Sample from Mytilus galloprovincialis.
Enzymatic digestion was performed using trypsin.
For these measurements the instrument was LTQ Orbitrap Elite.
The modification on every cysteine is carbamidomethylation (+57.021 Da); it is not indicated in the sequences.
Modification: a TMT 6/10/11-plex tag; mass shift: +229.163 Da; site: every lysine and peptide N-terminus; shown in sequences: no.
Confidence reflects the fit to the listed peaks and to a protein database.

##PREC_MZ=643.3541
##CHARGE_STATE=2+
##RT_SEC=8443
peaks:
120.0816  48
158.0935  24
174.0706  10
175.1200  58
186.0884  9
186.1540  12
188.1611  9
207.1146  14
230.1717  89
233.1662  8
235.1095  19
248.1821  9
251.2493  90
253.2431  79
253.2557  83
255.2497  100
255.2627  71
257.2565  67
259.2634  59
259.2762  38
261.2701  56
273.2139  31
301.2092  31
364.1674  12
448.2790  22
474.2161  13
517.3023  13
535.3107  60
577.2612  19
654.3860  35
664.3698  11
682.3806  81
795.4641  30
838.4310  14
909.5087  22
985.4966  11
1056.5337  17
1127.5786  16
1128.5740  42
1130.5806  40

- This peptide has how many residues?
  Peptide length = 9 residues.

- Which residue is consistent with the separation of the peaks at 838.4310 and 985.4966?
  Delta = 147.0656; match: phenylalanine (F) (residue mass 147.0684).

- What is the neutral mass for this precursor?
  Neutral mass: 1284.694 Da; formula: (m/z − 1.00728) × 2.

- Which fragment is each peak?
  120.0816 = imm(F); 158.0935 = y1-NH3; 175.1200 = y1; 230.1717 = intact tag; 273.2139 = a1; 301.2092 = b1; 448.2790 = b2; 474.2161 = y4-NH3; 517.3023 = b3-H2O; 535.3107 = b3; 654.3860 = a4; 664.3698 = b4-H2O; 682.3806 = b4; 795.4641 = b5; 838.4310 = y7; 909.5087 = b6; 985.4966 = y8

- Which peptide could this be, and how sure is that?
  AFSFINAMR, 99%

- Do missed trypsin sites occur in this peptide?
  No missed sites.